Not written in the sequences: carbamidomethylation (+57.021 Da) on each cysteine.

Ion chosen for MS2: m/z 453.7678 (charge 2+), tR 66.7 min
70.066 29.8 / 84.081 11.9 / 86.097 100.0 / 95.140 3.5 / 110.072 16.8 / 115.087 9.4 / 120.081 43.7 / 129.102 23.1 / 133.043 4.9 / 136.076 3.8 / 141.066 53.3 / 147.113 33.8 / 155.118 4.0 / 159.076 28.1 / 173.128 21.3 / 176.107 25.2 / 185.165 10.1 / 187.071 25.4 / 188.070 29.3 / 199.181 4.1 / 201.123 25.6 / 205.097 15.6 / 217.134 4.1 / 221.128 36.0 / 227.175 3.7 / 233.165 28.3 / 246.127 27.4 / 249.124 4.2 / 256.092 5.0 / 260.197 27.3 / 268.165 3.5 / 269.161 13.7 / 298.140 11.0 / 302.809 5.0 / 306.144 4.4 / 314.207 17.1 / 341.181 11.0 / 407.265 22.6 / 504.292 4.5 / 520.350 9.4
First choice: ADSLIFIK
ID confidence: secure, 99%
Other contenders: none in contention
Formula: C43H71N9O12
Explained intensity: 46%
From protein: Importin subunit beta-1 (KAP95, Q06142)
Species: Saccharomyces cerevisiae
Peptide ends: one end was not made by the enzyme
Order not shown by the fragments: A1-D2, S3-L4
Explained peaks:
mz,ion
84.081,imm K-NH3
86.097,imm L/I
120.081,imm F
129.102,y1-H2O
147.113,y1
159.076,a2
187.071,b2
256.092,b3-H2O
260.197,y2
314.207,internal SLI
407.265,y3
520.350,y4

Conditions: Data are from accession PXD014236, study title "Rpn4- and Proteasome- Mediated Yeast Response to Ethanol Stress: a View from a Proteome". The origin of the sample is Saccharomyces cerevisiae. Baker's yeast strains (wild type, RPN4 deletion, and reduced-proteasome PRE1 promoter mutant) were exposed briefly to ethanol. The proteomes were compared to see how the ubiquitin-proteasome system and Rpn4 shape the ethanol stress response. Sample conditions: medium: YPD. Digestion protease: trypsin. Recorded on Q Exactive HF.